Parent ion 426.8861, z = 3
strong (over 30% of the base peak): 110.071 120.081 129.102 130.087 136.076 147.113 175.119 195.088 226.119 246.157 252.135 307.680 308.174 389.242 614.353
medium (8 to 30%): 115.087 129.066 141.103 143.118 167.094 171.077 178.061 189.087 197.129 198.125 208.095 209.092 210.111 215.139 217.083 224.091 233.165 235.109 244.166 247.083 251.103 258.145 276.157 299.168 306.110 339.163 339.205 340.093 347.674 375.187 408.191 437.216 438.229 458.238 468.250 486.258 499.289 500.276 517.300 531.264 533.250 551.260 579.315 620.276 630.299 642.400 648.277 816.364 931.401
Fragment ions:
* 110.071 = Imm-H
* 129.102 = y1-H2O
* 130.087 = y1-NH3
* 147.113 = y1
* 167.094 = a2
* 195.088 = b2
* 258.145 = y2-H2O
* 276.157 = y2
* 299.168 = y5-NH3(2+)
* 307.680 = y5(2+)
* 308.174 = b3
* 339.205 = internal PQL
* 389.242 = y3
* 437.216 = b4
* 468.250 = internal PQLE
* 499.289 = y4-H2O
* 500.276 = y4-NH3
* 517.300 = y4
* 533.250 = b5-H2O
* 551.260 = b5
* 614.353 = y5
* 648.277 = b6-NH3
Top hit: GHLENNPQLEK, probability 99%
Calculated mass: 1277.6364 Da
Mass error: +0.0 ppm
Bond coverage: 9 of 10
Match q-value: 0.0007
From protein: Large ribosomal subunit protein uL10 (RpLP0, P19889)
Precursor neutral mass: 1277.636 Da

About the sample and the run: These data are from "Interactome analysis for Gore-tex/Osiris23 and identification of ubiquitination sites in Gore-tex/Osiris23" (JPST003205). The sample was prepared from Drosophila melanogaster. The sample: strain: Schneider 2 (S2) cells; material: cultured cells; medium: Sf-900II serum-free medium. The proteins had been digested by trypsin.